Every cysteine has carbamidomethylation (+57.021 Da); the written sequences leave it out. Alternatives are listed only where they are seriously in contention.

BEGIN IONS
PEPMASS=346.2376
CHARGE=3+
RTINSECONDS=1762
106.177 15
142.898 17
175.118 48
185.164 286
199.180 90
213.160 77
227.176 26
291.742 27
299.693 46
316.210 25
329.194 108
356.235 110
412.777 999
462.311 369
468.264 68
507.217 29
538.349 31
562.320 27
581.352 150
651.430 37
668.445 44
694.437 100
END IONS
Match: LVLLIRPGR
Match probability: 99%
Modified residues: none
Molecular formula: C48H89N15O10
Monoisotopic mass: 1035.6917 Da
Share of listed intensity explained: 91%
Cleavages seen: 6 of 8
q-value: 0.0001
Taxon: Ferrimicrobium acidiphilum
Matched peaks: {"y7(2+)": 412.777, "y8(2+)": 462.311, "a2": 185.164, "y5-17": 581.352, "y6(2+)": 356.235, "y3": 329.194, "y6-17": 694.437, "internal-LL-28": 199.180, "b2": 213.160, "y4-17": 468.264, "y1": 175.118, "y5(2+)": 299.693, "internal-LL": 227.176}

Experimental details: The sample derives from Ferrimicrobium acidiphilum DSM 19497. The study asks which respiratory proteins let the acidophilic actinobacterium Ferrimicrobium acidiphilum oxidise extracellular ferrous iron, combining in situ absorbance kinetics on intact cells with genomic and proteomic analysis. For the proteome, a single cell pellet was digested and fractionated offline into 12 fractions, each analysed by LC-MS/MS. Cleavage enzyme: trypsin. The fragmentation method was HCD, and the measurements were made on Orbitrap Fusion.